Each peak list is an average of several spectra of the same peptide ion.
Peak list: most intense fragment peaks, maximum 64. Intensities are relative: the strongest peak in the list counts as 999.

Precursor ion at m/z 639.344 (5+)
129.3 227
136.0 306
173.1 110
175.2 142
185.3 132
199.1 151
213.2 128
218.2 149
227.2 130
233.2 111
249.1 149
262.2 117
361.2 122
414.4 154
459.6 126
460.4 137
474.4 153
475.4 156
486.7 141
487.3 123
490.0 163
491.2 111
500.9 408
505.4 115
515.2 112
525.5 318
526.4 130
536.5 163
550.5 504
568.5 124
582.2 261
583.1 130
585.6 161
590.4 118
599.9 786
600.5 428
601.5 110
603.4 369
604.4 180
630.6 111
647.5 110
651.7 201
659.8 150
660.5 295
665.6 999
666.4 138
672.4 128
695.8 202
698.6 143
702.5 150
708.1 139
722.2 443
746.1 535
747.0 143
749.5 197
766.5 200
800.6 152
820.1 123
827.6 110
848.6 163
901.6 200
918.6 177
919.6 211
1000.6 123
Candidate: RQPQQQPHVVMIPYPAQGHVTPMLQLAK, probability 90%
Mods: none | Monoisotopic mass: 3191.6848 Da | Share of listed intensity explained: 37% | Backbone bonds with an ion: 10 of 27 | Order not shown by the fragments: R1-Q6, P7-V9, P15-V20, P22-L26, A27-K28
Fragment annotation: 136.0 immonium Y, 218.2 y2, 500.9 b8²⁺ or y9²⁺, 550.5 b9²⁺, 599.9 b10²⁺, 665.6 b11²⁺, 722.2 b12²⁺, 746.1 y14²⁺, 766.5 b6, 800.6 y7, 827.6 y15²⁺, 901.6 y8, 1000.6 y9 or b8

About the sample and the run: Material from Zea mays was analysed. MS/MS fragmentation: HCD. Fragment tolerance: 0.5 m/z.